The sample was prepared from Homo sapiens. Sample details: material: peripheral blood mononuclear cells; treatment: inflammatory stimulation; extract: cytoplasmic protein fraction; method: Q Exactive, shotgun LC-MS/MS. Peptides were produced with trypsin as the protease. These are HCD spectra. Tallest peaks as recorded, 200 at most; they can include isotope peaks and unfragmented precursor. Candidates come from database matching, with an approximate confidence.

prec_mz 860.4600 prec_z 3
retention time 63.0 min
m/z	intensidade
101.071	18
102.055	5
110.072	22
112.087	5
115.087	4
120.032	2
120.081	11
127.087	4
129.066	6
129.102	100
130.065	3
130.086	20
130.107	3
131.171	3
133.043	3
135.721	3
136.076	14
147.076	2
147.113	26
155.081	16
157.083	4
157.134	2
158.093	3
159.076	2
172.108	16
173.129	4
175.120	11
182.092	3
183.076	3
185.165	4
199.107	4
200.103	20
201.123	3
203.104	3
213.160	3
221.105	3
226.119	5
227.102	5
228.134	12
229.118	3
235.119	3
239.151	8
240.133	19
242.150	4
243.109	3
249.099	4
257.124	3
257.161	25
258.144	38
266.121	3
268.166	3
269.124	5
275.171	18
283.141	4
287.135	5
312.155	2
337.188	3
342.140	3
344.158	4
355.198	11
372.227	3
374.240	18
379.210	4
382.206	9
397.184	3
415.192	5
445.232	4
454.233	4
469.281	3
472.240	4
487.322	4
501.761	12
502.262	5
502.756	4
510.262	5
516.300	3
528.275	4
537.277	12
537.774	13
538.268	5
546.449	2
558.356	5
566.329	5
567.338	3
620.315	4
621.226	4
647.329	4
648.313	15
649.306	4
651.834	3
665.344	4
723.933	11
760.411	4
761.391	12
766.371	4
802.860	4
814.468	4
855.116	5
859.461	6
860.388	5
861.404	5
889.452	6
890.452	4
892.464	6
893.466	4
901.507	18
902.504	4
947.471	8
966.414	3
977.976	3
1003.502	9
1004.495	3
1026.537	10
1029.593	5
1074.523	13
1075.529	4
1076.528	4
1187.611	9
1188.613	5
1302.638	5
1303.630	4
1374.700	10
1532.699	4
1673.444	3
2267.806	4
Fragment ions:
147.113,y1 +K
275.171,y2 +Q
374.240,y3 +V
487.322,y4 +L
558.356,y5 +A
814.468,y7 +QQ
901.507,y8 +S
1029.593,y9 +K
1374.700,y12 +DTE
200.103,b2 +QA
287.135,b3 +S
528.275,b5 +IQ
665.344,b6 +H
129.102,y1-H2O
130.086,y1-NH3
257.161,y2-H2O
258.144,y2-NH3
892.464,y16-NH3^2
182.092,b2-H2O
183.076,b2-NH3
269.124,b3-H2O
382.206,b4-H2O
510.262,b5-H2O
647.329,b6-H2O
648.313,b6-NH3
760.411,b7-H2O
761.391,b7-NH3
889.452,b8-NH3
445.232,b8-NH3^2
1003.502,b9-NH3
501.761,b9-H2O^2
1074.523,b10-NH3
537.277,b10-H2O^2
537.774,b10-NH3^2
1187.611,b11-NH3
1302.638,b12-NH3
651.834,b12-NH3^2
1532.699,b14-NH3
766.371,b14-H2O^2
101.071,a1
172.108,a2
159.076,int(AS)
173.129,int(SI-CO)
185.165,int(LV-CO)
201.123,int(SI)
213.160,int(LV)
228.134,int(VQ)
229.118,int(ID)
242.150,int(IQ)
243.109,int(QN)
257.124,int(QQ)
379.210,int(IQH)
415.192,int(SQQA)
102.055,imm E
110.072,imm H
130.107,y1-H2O M+1
502.262,b9-H2O^2 M+1
890.452,b8-NH3 M+1
902.504,y8 M+1
1075.529,b10-NH3 M+1
1076.528,b10-NH3 M+2
1188.613,b11-NH3 M+1
1303.630,b12-NH3 M+1
Interpretation: QASIQHIQNAIDTEKSQQALVQK as its M+1 isotope, 0.45; else QASIQHIQ[Deamidated]NAIDTEKSQQALVQK, 0.30; else QASIQHIQN[Deamidated]AIDTEKSQQALVQK, 0.15